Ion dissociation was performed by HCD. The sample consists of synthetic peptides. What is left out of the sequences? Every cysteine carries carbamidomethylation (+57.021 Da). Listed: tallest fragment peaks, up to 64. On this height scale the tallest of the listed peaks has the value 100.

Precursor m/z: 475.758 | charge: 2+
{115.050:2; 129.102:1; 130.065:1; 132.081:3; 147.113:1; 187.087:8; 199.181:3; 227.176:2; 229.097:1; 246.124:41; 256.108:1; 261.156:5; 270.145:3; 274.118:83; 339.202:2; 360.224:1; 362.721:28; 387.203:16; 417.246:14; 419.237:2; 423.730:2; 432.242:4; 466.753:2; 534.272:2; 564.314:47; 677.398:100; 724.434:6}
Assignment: SWLFGVNK
Estimated probability: 99%
Intensity explained: 84%; Backbone bonds with an ion: 7 of 7; Observed mass: 949.501 Da
Matched peaks:
147.113,y1
261.156,y2
360.224,y3
417.246,y4
564.314,y5
677.398,y6
339.202,y6(2+)
432.242,y7(2+)
274.118,b2
387.203,b3
534.272,b4
129.102,y1-18
423.730,y7-17(2+)
256.108,b2-18
246.124,a2
466.753,precursor-18(2+)